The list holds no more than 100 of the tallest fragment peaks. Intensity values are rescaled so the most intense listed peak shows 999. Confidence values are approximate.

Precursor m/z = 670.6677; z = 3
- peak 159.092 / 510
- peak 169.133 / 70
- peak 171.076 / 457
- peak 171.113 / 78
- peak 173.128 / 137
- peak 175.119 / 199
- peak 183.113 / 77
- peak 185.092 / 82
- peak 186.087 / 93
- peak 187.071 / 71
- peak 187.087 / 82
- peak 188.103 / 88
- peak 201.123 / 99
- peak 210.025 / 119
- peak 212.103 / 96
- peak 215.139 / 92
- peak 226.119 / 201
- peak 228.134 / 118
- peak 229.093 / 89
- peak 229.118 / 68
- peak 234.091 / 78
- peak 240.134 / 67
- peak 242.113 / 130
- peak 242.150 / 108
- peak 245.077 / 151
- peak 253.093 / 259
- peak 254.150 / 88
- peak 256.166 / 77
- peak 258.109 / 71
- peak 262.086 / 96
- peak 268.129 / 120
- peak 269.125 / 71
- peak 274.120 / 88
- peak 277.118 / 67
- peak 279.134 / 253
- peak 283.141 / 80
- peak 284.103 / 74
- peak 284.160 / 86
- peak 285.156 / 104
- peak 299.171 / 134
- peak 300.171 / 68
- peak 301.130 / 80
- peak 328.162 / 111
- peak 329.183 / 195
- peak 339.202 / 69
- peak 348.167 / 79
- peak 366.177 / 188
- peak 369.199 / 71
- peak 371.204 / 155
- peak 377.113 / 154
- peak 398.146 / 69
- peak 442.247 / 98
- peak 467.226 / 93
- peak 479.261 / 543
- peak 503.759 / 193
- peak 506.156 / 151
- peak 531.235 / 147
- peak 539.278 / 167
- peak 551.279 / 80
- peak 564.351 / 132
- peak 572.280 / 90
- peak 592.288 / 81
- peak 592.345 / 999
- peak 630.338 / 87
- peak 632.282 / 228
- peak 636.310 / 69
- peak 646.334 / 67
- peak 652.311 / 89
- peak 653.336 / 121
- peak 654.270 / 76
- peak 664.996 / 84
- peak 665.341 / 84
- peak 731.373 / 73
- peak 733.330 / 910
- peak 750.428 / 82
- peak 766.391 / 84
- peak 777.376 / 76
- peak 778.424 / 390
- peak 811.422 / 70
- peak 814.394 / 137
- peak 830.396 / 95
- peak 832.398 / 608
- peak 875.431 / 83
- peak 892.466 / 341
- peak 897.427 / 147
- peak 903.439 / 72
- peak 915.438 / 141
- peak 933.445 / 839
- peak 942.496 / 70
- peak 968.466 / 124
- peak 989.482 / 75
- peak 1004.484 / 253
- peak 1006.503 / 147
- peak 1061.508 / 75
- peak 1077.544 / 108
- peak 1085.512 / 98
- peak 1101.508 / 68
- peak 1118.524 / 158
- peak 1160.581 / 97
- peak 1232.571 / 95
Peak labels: 371.20 is y3, 531.24 is y4, 632.28 is y5, 733.33 is y6, 832.40 is y7, 933.45 is y8, 467.23 is y8++, 1004.48 is y9, 1118.52 is y10, 1232.57 is y11, 253.09 is b2, 366.18 is b3, 479.26 is b4, 240.13 is b4++, 592.35 is b5, 778.42 is b6, 892.47 is b7, 1006.50 is b8, 503.76 is b8++, 1077.54 is b9, 539.28 is b9++, 814.39 is y7-H2O, 915.44 is y8-H2O, 1101.51 is y10-NH3, 348.17 is b3-H2O, 989.48 is b8-NH3, 1160.58 is b10-H2O, 731.37 is b13-H2O++, 564.35 is a5, 750.43 is a6, 665.00 is precursor-NH3+++, 173.13 is internal TV-CO, 183.11 is internal TV-H2O, 186.09 is internal NA, 201.12 is internal TV, 229.09 is internal NN, 229.12 is internal DL, 234.09 is internal TC(cam)-CO, 262.09 is internal TC(cam), 300.17 is internal LW, 301.13 is internal WN, 159.09 is immonium W
First choice: HDLLLWNNATVTTC(cam)HSK
Chance of being right: 0.99
PTMs: carbamidomethylation on C14 | Monoisotopic mass: 2008.9789 Da | Error: +1.2 ppm | Share of listed intensity explained: 60% | Backbone bonds with an ion: 13 of 16 | Protein match: C-1-tetrahydrofolate synthase, cytoplasmic (MTHFD1, P11586) | Protein positions: 182-198 | Taxon: Homo sapiens | Specificity: one end was not made by the enzyme

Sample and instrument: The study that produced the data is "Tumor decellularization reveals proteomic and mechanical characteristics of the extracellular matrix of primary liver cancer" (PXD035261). The sample is from Homo sapiens. Digested with trypsin. Peptides were fragmented with HCD and the spectra were recorded on Orbitrap Fusion Lumos.